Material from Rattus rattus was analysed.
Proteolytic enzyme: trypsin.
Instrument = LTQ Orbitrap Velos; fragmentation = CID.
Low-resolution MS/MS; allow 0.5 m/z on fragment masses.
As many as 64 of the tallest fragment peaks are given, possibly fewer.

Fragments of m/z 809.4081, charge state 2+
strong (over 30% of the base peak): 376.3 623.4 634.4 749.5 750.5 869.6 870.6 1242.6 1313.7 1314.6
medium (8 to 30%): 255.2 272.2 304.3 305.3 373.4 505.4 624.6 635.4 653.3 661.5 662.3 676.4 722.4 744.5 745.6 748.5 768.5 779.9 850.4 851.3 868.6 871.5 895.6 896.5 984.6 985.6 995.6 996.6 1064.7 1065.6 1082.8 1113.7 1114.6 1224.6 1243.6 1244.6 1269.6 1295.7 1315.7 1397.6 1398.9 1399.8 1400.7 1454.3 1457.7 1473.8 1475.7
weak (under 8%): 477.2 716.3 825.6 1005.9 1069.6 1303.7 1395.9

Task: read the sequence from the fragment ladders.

Precursor at m/z 809.4081 and 2+, hence neutral mass 1616.802 Da.

y series, C-terminal end first, starting from the mass of water plus a proton (19.018):
y2 272.2: +253.2 = a gap that fits P + R (order open)
y3 373.4: +101.2 = T
y5 623.4: +250.0 = a gap that fits H + L/I, or S + Y (order open)
y6 722.4: +99.0 = V
y7 869.6: +147.2 = F
y8 984.6: +115.0 = D
y9 1113.7: +129.1 = E
y10 1242.6: +128.9 = E
Gap between the last y ion and the whole peptide (MH+): 375.2 = A with the terminal +304.21

The b ladder begins at 1.007 (a proton) and is read from the N-terminus:
b1 376.3: +375.3 = A with the terminal +304.21
b2 505.4: +129.1 = E
b3 634.4: +129.0 = E
b4 749.5: +115.1 = D
b5 896.5: +147.0 = F
b6 995.6: +99.1 = V

From these steps alone: (itraq8)-AEEDFV{250.0}T{253.2}.

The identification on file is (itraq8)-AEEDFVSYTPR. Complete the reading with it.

SY accounts for the 250.0 gap (calc. 250.095).
PR accounts for the 253.2 gap (calc. 253.154).
Its calculated mass is 1616.799 Da, and the precursor gives 1616.802.

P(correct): 99%
Interpreted peaks: y2 (272.2); y3 (373.4); y5 (623.4); y6 (722.4); y7 (869.6); y8 (984.6); y9 (1113.7); y10 (1242.6); b1 (376.3); b2 (505.4); b3 (634.4); b4 (749.5); b5 (896.5); b6 (995.6); y2-NH3 (255.2); y10-H2O (1224.6); a2 (477.2); b3 M+1 (635.4); b4 M+1 (750.5); y7 M+1 (870.6); y8 M+1 (985.6); y10 M+1 (1243.6)